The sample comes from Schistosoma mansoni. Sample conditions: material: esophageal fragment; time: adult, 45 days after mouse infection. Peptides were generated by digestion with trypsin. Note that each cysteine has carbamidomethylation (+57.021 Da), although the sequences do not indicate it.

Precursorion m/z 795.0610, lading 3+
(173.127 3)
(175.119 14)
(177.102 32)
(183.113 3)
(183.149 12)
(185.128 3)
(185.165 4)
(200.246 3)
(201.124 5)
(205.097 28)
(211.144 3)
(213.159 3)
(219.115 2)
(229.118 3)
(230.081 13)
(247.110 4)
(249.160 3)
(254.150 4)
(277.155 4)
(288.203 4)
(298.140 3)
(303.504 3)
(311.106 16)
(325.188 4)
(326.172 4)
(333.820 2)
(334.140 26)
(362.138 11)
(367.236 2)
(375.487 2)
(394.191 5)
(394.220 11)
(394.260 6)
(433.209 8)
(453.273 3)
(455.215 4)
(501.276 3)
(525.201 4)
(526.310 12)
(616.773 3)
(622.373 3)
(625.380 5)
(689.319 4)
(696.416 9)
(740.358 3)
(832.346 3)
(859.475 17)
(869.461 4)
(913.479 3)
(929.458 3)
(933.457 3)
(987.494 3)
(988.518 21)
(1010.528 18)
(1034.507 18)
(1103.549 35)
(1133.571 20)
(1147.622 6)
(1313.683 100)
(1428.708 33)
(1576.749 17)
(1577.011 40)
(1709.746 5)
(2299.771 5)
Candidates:
#1 GFEVLYM[Oxidation]VDPIDEYAVTHLR (confidence 99%)
Molecular formula: C109H163N25O33S | Calculated mass: 2382.1566 Da | Share of listed intensity explained: 66% | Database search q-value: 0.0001 | Measured neutral mass: 2382.161 Da | Stretches of unproven order: G1-F2, L5-V8, P10-I11, T17-H18
Fragment matches:
173.127  internal VT-CO
175.119  y1
177.102  a2
183.113  internal VT-H2O
183.149  internal PI-CO
185.165  internal VL-CO
201.124  internal VT
205.097  b2
211.144  internal PI
213.159  internal VL
219.115  internal M[Oxidation]V-CO
229.118  internal EV
247.110  internal M[Oxidation]V
249.160  internal LY-CO
277.155  internal LY
288.203  y2
311.106  internal YM[Oxidation]
326.172  internal DPI
334.140  b3
362.138  internal M[Oxidation]VD
433.209  b4
455.215  internal PIDE
525.201  internal YM[Oxidation]VD
526.310  y4
625.380  y5
689.319  internal PIDEYA
696.416  y6
859.475  y7
988.518  y8
1103.549  y9
1313.683  y11
1428.708  y12